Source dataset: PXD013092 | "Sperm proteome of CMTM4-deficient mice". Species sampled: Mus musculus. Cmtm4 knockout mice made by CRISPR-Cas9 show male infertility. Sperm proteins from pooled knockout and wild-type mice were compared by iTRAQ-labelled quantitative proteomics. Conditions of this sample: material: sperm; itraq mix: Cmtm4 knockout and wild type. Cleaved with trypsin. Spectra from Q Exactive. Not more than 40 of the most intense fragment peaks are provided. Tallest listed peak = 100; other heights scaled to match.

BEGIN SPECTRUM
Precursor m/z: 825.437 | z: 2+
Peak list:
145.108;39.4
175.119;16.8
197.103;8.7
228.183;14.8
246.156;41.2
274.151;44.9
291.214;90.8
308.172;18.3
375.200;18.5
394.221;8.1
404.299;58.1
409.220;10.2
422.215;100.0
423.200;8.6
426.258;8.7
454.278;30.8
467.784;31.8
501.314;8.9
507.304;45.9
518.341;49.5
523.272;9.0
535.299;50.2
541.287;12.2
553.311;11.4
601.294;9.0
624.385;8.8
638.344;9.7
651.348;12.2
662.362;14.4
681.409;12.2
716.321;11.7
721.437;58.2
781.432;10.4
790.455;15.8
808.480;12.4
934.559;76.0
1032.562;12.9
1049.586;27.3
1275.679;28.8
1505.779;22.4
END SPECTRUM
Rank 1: (itraq4)-ETPEN(deam)GRPGIYK(itraq4), 99%
Mods: an iTRAQ 4-plex tag on the N-terminus, deamidation on N5 and an iTRAQ 4-plex tag on K12 | Chemical formula: C67[13C]6H116N18[15N]2O23 | Calculated monoisotopic mass: 1648.8664 Da | Matched intensity: 50% | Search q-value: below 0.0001
Fragment assignments:
  291.214 y1+
  454.278 y2+
  624.385 y4+
  721.437 y5+
  934.559 y7+
  467.784 y7++
  1049.586 y8+
  1275.679 y10+
  638.344 y10++
  274.151 b1+
  375.200 b2+
  601.294 b4+
  716.321 b5+
  1032.562 y8-NH3+
  246.156 a1+
  145.108 tag ion